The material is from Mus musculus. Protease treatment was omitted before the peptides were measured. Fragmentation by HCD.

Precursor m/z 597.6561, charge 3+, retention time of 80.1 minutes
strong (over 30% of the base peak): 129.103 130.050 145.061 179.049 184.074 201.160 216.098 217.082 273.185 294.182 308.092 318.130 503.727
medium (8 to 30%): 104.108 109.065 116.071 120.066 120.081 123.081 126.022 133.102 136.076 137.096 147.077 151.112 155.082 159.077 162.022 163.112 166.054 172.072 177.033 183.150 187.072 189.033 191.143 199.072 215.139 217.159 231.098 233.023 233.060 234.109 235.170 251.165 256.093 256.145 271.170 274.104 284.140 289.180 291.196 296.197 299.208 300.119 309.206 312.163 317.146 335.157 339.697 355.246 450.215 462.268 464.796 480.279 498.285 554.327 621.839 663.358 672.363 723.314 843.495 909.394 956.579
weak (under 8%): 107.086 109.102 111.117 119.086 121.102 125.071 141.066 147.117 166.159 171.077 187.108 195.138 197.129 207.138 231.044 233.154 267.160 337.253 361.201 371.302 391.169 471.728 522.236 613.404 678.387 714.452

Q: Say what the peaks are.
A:
- 120.07: y1
- 234.11: y2
- 335.16: y3
- 299.21: b3
- 613.40: b6
- 714.45: b7
- 843.50: b8
- 956.58: b9
- 621.84: b12++
- 672.36: b13++
- 216.10: y2-H2O
- 217.08: y2-NH3
- 317.15: y3-H2O
- 318.13: y3-NH3
- 663.36: b13-H2O++

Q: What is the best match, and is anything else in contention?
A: KGIKSVTELNGDTITNT
Confidence: 99%
Lower-ranked matches: none

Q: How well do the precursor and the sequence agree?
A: The deviation from the calculated m/z of 597.6547 is +2.4 ppm.

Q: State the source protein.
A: Fatty acid-binding protein, liver (Fabp1, P12710), residues 96 to 112.

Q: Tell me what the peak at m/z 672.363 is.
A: m/z 672.363: b13++, the first 13 residues (KGIKSVTELNGDT), charge 2+.

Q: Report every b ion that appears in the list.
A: b3, b6, b7, b8, b9, b12 and b13.